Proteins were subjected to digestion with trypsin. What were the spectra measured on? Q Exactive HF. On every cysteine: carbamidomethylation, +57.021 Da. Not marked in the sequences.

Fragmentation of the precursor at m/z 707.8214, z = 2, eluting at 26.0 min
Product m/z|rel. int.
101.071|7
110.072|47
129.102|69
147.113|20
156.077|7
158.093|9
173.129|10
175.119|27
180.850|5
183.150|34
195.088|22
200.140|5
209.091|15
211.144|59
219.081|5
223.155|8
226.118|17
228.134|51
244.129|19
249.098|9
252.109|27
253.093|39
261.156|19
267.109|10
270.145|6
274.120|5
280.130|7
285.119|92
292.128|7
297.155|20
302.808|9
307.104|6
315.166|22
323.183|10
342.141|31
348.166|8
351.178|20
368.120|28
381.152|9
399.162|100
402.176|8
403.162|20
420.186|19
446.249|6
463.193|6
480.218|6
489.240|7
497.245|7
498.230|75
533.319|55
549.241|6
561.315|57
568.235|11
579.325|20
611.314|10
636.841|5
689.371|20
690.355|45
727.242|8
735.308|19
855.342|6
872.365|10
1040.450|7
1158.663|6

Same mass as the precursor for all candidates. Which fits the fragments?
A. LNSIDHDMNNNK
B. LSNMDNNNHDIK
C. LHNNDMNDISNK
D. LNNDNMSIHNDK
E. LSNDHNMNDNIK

Pick A, LNSIDHDMNNNK. Matches (b and y ions) = 8 for A, 2 for B, 3 for C, 2 for D and 2 for E.

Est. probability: 99%
Explained peaks: imm H at 110.07, y1-H2O at 129.10, y1 at 147.11, a2 at 200.14, b2 at 228.13, y2-NH3 at 244.13, y2 at 261.16, b3-H2O at 297.16, b3 at 315.17, y4 at 489.24, y6 at 735.31, y7-NH3 at 855.34, y7 at 872.37, b9 at 1040.45